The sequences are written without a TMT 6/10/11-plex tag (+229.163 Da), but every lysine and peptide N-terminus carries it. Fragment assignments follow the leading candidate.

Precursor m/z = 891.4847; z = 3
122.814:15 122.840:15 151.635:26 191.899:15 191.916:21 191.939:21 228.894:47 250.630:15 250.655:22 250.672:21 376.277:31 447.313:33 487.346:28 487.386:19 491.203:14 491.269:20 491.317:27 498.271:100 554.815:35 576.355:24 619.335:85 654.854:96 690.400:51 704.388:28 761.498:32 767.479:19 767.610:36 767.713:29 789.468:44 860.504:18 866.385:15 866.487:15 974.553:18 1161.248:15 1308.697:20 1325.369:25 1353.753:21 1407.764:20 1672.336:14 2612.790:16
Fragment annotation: 376.277 y1 +K | 447.313 y2 +A | 576.355 y3 +E | 690.400 y4 +N | 789.468 y5 +V | 860.504 y6 +A | 974.553 y7 +N | 866.487 b6 | 498.271 b7(2+) +E | 554.815 b8(2+) +L | 619.335 b9(2+) +E | 1308.697 b10 +A | 654.854 b10(2+) | 1407.764 b11 +V | 704.388 b11(2+)
Leading candidate: IVHSEAELEAVYQNAVNEAK
Match confidence: 0.99
Competing matches: none
Modified residues: only the fixed ones
Formula: C112[13C]8H192N28[15N]2O38
Theoretical neutral mass: 2671.4223 Da
Intensity explained: 53%
Bonds covered: 13 of 19
Measured neutral mass: 2671.432 Da
Residues whose order the peaks leave open: I1-A6, Y12-Q13

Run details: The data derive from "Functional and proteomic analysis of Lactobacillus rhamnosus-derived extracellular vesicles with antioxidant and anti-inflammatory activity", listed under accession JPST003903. The sample under study is from Lacticaseibacillus rhamnosus. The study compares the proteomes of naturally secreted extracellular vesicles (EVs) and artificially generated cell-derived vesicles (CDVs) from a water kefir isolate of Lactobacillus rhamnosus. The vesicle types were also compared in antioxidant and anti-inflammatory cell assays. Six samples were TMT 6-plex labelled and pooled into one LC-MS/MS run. Recorded for this sample: strain: BS-Pro-8 (KCTC 15876BP); material: bacterial vesicles (extracellular vesicles and cell-derived vesicles, pooled); method: TMT 6-plex, nano-LC C18, Orbitrap Exploris 480; tmt channels: extracellular vesicles and cell-derived vesicles. Protease: trypsin. Tandem mass spectra were obtained by HCD.